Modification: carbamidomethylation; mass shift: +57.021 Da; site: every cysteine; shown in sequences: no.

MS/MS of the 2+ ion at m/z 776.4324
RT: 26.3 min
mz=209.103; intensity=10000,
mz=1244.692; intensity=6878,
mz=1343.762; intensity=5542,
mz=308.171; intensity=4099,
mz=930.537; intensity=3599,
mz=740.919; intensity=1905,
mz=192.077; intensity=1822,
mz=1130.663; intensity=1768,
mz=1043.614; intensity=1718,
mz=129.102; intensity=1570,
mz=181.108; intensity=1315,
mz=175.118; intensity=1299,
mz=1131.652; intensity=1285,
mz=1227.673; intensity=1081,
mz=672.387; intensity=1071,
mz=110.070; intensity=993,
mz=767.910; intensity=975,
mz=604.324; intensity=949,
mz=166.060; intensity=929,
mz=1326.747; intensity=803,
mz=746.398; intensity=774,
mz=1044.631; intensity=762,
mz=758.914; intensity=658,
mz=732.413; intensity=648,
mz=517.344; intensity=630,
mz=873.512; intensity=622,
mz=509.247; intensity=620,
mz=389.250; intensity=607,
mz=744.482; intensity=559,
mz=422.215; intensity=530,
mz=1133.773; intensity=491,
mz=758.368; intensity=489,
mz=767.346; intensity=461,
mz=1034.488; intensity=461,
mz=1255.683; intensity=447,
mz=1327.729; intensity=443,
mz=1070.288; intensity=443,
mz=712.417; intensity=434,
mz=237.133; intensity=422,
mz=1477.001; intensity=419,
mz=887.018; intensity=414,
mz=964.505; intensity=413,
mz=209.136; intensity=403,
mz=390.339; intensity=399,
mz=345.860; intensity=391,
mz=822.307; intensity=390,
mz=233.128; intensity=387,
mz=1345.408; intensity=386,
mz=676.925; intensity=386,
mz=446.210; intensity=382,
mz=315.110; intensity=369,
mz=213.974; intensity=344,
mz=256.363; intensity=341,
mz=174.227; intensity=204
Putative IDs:
1) AHVNSLGENLKTLR: 99%
Elemental formula: C66H114N22O21
Monoisotopic mass: 1550.8529 Da
Bonds covered: 11 of 13
Order taken from the database: N9-L10, T12-L13
Peak labels: 175.118 [y1], 389.250 [y3], 517.344 [y4], 744.482 [y6], 873.512 [y7], 930.537 [y8], 1043.614 [y9], 1130.663 [y10], 1244.692 [y11], 1343.762 [y12], 672.387 [y12(2+)], 740.919 [y13(2+)], 209.103 [b2], 308.171 [b3], 422.215 [b4], 509.247 [b5], 1227.673 [y11-NH3], 1326.747 [y12-NH3], 604.324 [b6-H2O], 181.108 [a2], 767.910 [p-NH3(2+)], 237.133 [internal-HV], 110.070 [imm. H]

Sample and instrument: Recorded for this sample: run type: standard. Fragmentation was carried out by HCD. Source: synthetic peptides.